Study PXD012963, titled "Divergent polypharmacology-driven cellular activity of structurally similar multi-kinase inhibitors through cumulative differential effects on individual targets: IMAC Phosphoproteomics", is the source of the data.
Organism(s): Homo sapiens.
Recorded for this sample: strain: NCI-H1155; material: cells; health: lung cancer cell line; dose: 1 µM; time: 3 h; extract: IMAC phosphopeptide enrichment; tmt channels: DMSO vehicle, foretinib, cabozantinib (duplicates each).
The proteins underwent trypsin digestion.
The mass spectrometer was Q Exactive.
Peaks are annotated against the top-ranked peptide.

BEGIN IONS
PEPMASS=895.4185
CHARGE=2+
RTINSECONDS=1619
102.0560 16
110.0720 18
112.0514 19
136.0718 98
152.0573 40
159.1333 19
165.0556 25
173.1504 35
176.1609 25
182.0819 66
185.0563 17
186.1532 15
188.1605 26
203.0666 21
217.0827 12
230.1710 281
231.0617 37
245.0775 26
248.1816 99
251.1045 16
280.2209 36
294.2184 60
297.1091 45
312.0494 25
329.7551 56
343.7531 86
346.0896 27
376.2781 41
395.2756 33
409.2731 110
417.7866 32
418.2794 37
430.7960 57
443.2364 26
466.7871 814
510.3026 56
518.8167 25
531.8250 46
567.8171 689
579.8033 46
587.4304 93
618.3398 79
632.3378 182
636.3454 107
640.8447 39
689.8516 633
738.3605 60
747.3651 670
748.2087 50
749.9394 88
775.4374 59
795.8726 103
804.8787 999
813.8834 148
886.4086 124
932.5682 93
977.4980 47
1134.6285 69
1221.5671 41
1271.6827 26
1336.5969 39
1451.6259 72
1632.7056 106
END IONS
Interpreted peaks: b10(2+) (804.8787), b6(2+) (567.8171), b9(2+) (747.3651), b8(2+) (689.8516), whole tag (230.1710), b7(2+) (632.3378), precursor-H2O(2+) (886.4086), b10-H2O(2+) (795.8726), b1 (587.4304), b4 (932.5682), b6 (1134.6285), y1 (182.0819), b9-H2O(2+) (738.3605), b5(2+) (510.3026), y2 (297.1091), int DD (231.0617), int DDD (346.0896), int DE (245.0775), int DS (203.0666), int DS-H2O (185.0563), Imm-E (102.0560), int DE-CO (217.0827)
Candidates:
  [TMT6plex]-K[TMT6plex]VMDSDEDDDY - 99%
Modifications: a TMT 6/10/11-plex tag on the N-terminus and a TMT 6/10/11-plex tag on K1; Molecular formula: C69[13C]8H118N14[15N]2O30S; Error: +5.3 ppm; Explained intensity: 60%; Cleavages seen: 8 of 10; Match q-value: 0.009; Neutral mass: 1788.822 Da